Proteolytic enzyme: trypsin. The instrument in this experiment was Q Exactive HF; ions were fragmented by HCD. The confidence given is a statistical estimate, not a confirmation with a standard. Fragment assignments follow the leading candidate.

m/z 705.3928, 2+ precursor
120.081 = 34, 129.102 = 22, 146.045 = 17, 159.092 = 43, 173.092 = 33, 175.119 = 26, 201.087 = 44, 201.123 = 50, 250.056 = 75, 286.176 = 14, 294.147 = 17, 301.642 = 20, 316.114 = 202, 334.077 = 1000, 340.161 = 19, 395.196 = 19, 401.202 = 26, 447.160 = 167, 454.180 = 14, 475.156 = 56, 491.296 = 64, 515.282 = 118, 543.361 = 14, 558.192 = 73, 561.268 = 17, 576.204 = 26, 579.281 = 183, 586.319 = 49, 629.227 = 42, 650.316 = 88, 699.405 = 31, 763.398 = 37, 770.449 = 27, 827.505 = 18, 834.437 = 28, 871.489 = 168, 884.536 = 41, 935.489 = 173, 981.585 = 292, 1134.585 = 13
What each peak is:
981.585	y11
316.114	b3
491.296	y11^2
201.087	b2
884.536	y10
173.092	a2
175.119	y1
340.161	internal-PGGGA
827.505	y9
543.361	y5
Leading candidate: AEDIPGGGAVAAILR
Certainty: confident
Molecular formula: C61H104N18O20; Calculated monoisotopic mass: 1408.7674 Da; Error: +2.6 ppm; Backbone bonds with an ion: 7 of 14; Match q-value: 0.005; Observed mass: 1408.771 Da